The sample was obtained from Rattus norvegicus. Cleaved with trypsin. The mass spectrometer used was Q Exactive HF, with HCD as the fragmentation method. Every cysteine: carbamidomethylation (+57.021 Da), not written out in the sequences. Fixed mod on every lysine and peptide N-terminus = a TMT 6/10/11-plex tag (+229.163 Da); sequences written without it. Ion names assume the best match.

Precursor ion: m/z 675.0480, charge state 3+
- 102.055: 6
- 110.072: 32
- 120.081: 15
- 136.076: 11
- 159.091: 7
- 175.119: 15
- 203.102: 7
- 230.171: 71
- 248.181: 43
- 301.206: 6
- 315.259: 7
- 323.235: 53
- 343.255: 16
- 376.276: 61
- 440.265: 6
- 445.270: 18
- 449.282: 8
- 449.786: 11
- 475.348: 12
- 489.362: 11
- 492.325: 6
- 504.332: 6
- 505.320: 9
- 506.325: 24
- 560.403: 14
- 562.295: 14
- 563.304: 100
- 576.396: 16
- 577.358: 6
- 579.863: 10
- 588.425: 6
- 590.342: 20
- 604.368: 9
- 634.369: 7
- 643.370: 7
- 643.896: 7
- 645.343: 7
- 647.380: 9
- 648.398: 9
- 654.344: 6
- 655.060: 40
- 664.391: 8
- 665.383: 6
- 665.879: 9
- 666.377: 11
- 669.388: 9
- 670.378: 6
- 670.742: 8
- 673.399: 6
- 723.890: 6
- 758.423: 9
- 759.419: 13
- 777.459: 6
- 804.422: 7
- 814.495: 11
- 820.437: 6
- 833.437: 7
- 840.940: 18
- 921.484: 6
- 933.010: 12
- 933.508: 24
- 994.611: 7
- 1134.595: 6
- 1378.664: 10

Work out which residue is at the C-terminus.
Lysine [K].

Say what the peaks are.
376.276 (y1 +K), 323.235 (y3++ +IR), 445.270 (y5++ +ED), 723.890 (y11++), 759.419 (y12++ +A), 840.940 (y13++ +Y), 343.255 (b1 +L), 506.325 (b2 +Y), 577.358 (b3 +A), 664.391 (b4 +S), 777.459 (b5 +L), 1134.595 (b9), 1378.664 (b11 +ED), 315.259 (a1), 102.055 (imm E), 136.076 (imm Y), 230.171 (tag ion)

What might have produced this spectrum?
LYASLGANDEDIRK
Chance of being right: 0.99